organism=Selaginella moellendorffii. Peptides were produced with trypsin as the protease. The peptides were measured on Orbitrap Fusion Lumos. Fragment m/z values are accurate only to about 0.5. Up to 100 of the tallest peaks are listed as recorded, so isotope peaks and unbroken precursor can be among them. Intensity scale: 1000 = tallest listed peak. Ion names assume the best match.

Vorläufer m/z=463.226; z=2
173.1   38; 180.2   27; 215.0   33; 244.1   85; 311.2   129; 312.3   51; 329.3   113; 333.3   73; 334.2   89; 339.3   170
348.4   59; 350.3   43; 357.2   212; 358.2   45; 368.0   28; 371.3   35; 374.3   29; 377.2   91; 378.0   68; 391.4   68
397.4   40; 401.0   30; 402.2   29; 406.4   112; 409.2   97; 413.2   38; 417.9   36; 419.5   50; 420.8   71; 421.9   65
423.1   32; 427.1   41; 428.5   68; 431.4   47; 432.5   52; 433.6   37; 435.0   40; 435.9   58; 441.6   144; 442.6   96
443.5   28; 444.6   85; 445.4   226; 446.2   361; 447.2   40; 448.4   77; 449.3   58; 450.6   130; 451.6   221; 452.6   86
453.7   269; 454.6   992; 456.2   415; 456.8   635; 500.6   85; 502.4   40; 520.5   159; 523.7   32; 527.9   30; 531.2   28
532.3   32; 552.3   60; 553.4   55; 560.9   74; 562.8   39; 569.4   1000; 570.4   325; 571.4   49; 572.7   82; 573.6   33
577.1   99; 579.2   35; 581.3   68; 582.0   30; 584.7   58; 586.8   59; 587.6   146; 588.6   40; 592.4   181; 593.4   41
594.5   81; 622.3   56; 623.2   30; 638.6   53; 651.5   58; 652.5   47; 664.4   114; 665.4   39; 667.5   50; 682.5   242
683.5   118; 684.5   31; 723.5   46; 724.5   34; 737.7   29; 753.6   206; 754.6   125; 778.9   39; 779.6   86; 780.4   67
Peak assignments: 173.1 b2; 244.1 b3; 329.3 a4; 339.3 b4-H2O; 406.4 y3; 454.6 p-H2O++; 502.4 b5-H2O; 520.5 b5; 569.4 y4; 570.4 y4 isotope; 651.5 b6; 682.5 y5; 683.5 y5 isotope; 753.6 y6; 754.6 y6 isotope; 779.6 b7
Proposed peptides: {"GDAIYMQK": "very high, 99%"}
Calculated monoisotopic mass: 924.4375 Da
Bond coverage: 6 of 7
Observed mass: 924.437 Da
Order not shown by the fragments: G1-D2